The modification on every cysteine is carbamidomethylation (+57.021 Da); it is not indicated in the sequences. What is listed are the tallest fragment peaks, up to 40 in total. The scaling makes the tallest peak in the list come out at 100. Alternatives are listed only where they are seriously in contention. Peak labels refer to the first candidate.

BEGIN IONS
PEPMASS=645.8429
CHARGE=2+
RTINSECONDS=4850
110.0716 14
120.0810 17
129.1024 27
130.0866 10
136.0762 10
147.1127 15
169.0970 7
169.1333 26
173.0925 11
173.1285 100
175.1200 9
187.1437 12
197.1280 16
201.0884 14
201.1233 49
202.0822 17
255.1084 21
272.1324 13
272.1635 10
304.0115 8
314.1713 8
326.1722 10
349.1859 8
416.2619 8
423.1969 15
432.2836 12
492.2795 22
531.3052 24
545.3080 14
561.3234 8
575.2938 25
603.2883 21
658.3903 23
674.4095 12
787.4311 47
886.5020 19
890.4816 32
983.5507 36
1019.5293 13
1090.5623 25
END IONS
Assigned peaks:
129.1024: y1-H2O
130.0866: y1-NH3
147.1127: y1
173.1285: a2
201.1233: b2
272.1635: b3
314.1713: internal LAE
432.2836: y4
561.3234: y5
674.4095: y6
890.4816: y8
1019.5293: y9
1090.5623: y10
Peptide: SLAESELEATIK, probability 0.99
PTMs: none
Explained intensity: 41%
Cleavages seen: 7 of 11
Protein match: DUF4105 domain-containing protein (HCBAA847_0541, A0AAI8MLI7)
Protein's organism: Helicobacter cinaedi

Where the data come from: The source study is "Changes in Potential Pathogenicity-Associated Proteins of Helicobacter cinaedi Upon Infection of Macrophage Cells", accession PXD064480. The sample analysed here came from Helicobacter cinaedi CCUG 18818 = ATCC BAA-847. Conditions of this sample: strain: ATCC BAA-847. Digestion enzyme: trypsin. Instrument | Q Exactive HF.